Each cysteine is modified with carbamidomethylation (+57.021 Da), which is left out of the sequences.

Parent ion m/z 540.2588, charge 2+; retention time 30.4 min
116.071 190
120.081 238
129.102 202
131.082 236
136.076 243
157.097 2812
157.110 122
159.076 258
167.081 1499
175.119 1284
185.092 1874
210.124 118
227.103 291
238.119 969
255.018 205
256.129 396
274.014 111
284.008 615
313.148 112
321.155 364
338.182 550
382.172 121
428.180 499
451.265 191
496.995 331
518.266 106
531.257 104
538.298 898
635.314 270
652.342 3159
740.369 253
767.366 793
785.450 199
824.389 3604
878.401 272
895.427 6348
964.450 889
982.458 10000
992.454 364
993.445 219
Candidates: {"PSAGN[Deamidated]NSLYR": "99%"}
Formula: C45H70N14O17
Monoisotopic mass: 1078.5043 Da
Backbone bonds with an ion: 9 of 9
Taxon: Homo sapiens
Observed mass: 1078.503 Da
Order taken from the database: none
Matched peaks: 982.458 (y9), 895.427 (y8), 824.389 (y7), 652.342 (y5), 157.097 (a2), 185.092 (b2), 167.081 (b2-H2O), 175.119 (y1), 238.119 (b3-H2O), 538.298 (y4), 964.450 (y9-H2O), 767.366 (y6), 338.182 (y2), 428.180 (b5), 256.129 (b3), 321.155 (y2-NH3), 878.401 (y8-NH3), 635.314 (y5-NH3), 159.076 (int. SA), 136.076 (imm(Y)), 131.082 (int. SA-CO), 451.265 (y3), 157.110 (y1-H2O), 313.148 (b4), 531.257 (precursor-H2O²⁺)

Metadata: Sample origin: Homo sapiens. Protein digestion was performed with trypsin. Fragmentation by HCD.